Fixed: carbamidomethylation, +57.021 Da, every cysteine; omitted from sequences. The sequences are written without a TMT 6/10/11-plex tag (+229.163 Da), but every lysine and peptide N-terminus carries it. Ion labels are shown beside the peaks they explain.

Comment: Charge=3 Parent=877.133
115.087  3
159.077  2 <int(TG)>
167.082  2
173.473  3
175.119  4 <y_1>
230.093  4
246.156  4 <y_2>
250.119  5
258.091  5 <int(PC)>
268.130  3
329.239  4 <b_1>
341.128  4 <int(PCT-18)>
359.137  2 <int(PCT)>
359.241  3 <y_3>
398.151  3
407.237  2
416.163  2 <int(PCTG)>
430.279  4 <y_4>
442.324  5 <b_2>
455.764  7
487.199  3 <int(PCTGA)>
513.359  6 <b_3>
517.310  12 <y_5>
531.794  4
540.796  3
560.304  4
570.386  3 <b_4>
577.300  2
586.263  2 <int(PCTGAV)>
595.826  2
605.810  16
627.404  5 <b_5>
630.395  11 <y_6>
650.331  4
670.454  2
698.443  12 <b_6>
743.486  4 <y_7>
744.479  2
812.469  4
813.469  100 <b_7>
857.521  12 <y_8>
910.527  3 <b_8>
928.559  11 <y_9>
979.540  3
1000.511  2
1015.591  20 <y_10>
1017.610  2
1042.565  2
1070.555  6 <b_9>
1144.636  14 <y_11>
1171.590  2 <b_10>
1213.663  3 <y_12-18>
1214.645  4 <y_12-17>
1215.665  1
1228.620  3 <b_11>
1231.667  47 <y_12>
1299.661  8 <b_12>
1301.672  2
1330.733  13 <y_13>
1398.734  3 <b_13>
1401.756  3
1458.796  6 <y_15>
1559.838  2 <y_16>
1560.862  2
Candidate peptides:
- VIAGGADPCTGAVSESANLLSALAR - high, 99%
Calculated monoisotopic mass: 2628.3744 Da | Explained intensity: 80% | Bond coverage: 24 of 24 | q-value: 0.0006 | Protein: Uncharacterized protein (CHLRE_07g321400v5, A0A2K3DJ22) | Protein positions: 1749-1773

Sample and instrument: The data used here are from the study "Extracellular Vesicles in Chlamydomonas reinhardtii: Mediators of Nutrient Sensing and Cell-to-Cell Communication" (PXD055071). Species: Chlamydomonas reinhardtii. Sample conditions: material: extracellular vesicles from culture medium. Proteins were digested with trypsin. Instrument and fragmentation method: Orbitrap Fusion, HCD.